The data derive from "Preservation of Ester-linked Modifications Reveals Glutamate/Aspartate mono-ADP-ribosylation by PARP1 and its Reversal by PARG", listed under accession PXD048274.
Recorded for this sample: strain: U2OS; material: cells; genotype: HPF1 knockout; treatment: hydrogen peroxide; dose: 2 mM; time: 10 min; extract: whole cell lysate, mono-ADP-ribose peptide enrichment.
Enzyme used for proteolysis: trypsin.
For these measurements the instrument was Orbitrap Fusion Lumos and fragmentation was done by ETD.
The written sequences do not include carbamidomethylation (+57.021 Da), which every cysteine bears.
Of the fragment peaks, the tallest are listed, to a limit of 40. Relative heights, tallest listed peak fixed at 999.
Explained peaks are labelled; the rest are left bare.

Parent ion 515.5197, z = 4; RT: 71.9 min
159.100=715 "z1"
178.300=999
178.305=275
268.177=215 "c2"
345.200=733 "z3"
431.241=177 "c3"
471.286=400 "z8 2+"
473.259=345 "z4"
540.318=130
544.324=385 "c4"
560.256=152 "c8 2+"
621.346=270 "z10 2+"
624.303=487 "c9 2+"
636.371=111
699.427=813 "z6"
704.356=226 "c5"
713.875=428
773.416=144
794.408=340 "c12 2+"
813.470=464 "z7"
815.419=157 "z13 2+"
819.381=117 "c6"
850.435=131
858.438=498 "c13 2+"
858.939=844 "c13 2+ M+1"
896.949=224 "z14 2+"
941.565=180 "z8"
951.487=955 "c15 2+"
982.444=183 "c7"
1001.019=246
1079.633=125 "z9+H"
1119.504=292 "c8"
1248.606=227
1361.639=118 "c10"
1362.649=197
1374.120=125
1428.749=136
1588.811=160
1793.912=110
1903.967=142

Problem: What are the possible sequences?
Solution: HLYICDYHKNLIQSVR
Probability: 0.99

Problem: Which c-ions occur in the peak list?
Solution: c2, c3, c4, c5, c6, c7, c8, c9, c10, c12, c13 and c15.

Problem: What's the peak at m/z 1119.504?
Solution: m/z 1119.504, ion c8, the first 8 residues (HLYICDYH), charge 1+.